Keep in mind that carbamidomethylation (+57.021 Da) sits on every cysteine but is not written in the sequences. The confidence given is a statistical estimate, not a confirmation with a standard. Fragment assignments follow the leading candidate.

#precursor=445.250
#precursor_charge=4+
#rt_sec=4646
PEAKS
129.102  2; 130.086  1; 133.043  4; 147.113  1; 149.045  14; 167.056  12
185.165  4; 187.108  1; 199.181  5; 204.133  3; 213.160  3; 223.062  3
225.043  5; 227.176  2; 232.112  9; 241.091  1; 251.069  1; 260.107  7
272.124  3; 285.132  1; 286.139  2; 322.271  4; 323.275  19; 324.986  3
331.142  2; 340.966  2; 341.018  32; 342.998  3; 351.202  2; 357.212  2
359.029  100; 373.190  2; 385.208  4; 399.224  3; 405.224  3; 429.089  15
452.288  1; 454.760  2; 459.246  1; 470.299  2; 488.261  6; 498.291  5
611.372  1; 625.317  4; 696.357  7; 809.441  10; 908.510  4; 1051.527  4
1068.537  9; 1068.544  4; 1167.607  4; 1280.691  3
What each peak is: y1 = 147.113; y2 = 204.133; y3 = 351.202; y4 = 488.261; y5 = 625.317; y6 = 696.357; y7 = 809.441; y7 2+ = 405.224; y8 = 908.510; y8 2+ = 454.760; y9 = 1068.544; y10 = 1167.607; y11 = 1280.691; b2 = 227.176; b4 = 399.224; b5 = 498.291; b6 = 611.372; y1-H2O = 129.102; y1-NH3 = 130.086; y2-NH3 = 187.108; a2 = 199.181; a5 = 470.299; int. GN[+0.9840]V = 272.124; int. LGN[+0.9840] = 286.139; int. LVC = 373.190; int. LGN[+0.9840]V = 385.208; int. LAHH = 459.246; immonium C(cam) = 133.043
First choice: LLGN[+0.9840]VLVCVLAHHFGK
Reliability: high, 95%
Modified residues: deamidation on N4 | Explained intensity: 26% | Cleavages seen: 13 of 15 | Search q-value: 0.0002 | From protein: Hemoglobin subunit beta (HBB, P68871) | Residues: 106-121 | Species: Homo sapiens | Order not fixed by the main ion series: G3-N4

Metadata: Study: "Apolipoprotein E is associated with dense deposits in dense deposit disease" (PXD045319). Sample source (organism): Homo sapiens. Sample details: material: laser-microdissected glomeruli (FFPE kidney biopsy). Proteins were digested with trypsin.